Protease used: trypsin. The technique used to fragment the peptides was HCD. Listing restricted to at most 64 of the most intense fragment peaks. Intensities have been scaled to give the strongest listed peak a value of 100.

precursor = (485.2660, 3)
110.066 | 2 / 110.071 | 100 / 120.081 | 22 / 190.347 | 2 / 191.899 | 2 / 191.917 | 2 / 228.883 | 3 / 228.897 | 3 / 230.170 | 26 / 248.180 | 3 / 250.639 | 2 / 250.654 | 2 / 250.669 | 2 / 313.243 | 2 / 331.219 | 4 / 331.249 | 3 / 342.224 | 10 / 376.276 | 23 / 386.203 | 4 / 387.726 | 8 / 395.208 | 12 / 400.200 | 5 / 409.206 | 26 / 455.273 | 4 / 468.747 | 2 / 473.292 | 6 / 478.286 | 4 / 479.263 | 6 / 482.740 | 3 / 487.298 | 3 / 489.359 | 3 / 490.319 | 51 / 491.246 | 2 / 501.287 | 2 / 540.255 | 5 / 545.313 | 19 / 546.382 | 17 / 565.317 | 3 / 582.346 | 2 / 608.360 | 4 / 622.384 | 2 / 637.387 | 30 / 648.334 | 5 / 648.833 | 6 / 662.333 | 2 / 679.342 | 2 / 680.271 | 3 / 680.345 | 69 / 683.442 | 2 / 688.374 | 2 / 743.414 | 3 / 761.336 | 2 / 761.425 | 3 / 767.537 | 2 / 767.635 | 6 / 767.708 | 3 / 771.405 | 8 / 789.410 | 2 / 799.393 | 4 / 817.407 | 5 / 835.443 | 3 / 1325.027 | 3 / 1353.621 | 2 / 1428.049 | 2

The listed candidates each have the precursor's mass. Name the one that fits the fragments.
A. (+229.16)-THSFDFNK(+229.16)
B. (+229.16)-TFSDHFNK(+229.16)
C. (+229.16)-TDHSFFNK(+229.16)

B
Matched b and y ions by option: 7 for A, 11 for B and 7 for C.

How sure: 0.99
Marked peaks:
376.28 → y1 +K(+229.16)
490.32 → y2 +N
637.39 → y3 +F
387.73 → y4++ +H
331.22 → b1 +(+229.16)-T
478.29 → b2 +F
565.32 → b3 +S
680.35 → b4 +D
817.41 → b5 +H
409.21 → b5++
482.74 → b6++ +F
473.29 → y2-NH3
662.33 → b4-H2O
799.39 → b5-H2O
400.20 → b5-H2O++
789.41 → a5
479.26 → prec-H2O+++
110.07 → imm H
120.08 → imm F
230.17 → cleaved tag